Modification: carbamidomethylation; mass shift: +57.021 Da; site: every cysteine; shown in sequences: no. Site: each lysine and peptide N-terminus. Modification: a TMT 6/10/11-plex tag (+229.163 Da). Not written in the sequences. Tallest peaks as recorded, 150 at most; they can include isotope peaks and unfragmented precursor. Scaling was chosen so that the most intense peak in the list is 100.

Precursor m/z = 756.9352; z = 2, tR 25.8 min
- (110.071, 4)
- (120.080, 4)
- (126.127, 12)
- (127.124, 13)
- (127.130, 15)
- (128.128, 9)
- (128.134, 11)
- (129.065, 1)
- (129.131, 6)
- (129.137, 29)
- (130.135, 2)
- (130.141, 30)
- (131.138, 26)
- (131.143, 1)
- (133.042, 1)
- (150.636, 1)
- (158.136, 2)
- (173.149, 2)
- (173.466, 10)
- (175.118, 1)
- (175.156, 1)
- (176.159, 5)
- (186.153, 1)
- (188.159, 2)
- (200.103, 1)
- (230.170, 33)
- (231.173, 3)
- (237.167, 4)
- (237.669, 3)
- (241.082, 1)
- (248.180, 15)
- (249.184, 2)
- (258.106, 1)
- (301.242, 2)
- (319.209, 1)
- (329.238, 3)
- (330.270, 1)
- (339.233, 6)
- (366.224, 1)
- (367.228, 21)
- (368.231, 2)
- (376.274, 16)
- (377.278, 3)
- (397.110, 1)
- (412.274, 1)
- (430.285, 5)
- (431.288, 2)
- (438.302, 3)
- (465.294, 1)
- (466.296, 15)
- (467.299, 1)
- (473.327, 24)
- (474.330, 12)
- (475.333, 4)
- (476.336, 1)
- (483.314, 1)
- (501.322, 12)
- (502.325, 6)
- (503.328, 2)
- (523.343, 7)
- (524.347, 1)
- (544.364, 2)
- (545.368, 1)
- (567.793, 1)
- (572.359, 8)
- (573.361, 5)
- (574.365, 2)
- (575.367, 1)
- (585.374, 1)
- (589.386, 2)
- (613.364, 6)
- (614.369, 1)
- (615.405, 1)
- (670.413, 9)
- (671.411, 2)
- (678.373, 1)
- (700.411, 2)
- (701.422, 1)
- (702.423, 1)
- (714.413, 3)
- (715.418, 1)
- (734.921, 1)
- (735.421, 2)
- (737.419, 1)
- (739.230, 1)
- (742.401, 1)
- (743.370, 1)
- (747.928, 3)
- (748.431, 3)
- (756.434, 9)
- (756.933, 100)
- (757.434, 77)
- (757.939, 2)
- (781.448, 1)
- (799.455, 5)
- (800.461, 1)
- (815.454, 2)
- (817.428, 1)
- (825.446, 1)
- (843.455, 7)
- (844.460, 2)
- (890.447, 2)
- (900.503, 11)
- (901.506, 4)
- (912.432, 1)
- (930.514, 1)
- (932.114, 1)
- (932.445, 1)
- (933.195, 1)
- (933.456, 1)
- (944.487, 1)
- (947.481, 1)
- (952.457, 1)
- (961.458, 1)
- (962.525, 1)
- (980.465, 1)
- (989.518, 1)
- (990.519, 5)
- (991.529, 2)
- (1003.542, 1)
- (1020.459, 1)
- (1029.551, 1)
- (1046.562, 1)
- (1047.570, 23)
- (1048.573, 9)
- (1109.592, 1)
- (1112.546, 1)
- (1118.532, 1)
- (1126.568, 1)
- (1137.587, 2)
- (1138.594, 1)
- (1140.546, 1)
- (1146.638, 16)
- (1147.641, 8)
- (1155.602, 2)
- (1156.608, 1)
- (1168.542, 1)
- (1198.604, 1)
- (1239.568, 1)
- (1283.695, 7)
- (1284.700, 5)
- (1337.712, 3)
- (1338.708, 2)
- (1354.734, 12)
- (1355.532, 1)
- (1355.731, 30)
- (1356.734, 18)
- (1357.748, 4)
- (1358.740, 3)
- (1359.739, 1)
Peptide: HVFTEFFK - 99%
Modifications: only the fixed ones | Calculated mass: 1511.8542 Da | Precursor mass error: +1.1 ppm | Backbone bonds with an ion: 7 of 7 | Protein match: cyclin-dependent kinase (CTHT_0036610, G0S7K2) | Location: 180-187 | Taxon: Chaetomium thermophilum
Ion assignments: 110.071: Imm-H, 120.080: Imm-F, 126.127: tag reporter, 127.124: tag reporter, 127.130: tag reporter, 128.128: tag reporter, 128.134: tag reporter, 129.131: tag reporter, 129.137: tag reporter, 130.135: tag reporter, 130.141: tag reporter, 131.138: tag reporter, 131.143: tag reporter, 230.170: cleaved tag, 231.173: cleaved tag+i, 339.233: a1, 367.228: b1, 368.231: b1+i, 376.274: y1, 377.278: y1+i, 438.302: a2, 466.296: b2, 467.299: b2+i, 523.343: y2, 524.347: y2+i, 585.374: a3, 613.364: b3, 614.369: b3+i, 670.413: y3, 671.411: y3+i, 714.413: b4, 715.418: b4+i, 747.928: prec-H2O^2, 748.431: prec-H2O^2+i, 756.933: prec^2, 757.434: prec^2+i, 757.939: prec^2+2i, 781.448: y4-H2O, 799.455: y4, 800.461: y4+i, 815.454: a5, 825.446: b5-H2O, 843.455: b5, 844.460: b5+i, 900.503: y5, 901.506: y5+i, 962.525: a6, 990.519: b6, 991.529: b6+i, 1029.551: y6-H2O, 1047.570: y6, 1048.573: y6+i, 1109.592: a7, 1137.587: b7, 1138.594: b7+i, 1146.638: y7, 1147.641: y7+i

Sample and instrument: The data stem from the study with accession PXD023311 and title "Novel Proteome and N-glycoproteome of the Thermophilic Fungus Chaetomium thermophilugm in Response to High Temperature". The sample under study is from Thermochaetoides thermophila. The sample: strain: CGMCC 3.17990; material: mycelium; medium: CCM medium; time: 3 days growth; temperature: 30, 50 and 55 °C mixed in one TMT set; fraction: 1. The digest was prepared with trypsin. How were the spectra acquired? On Q Exactive Plus, using HCD.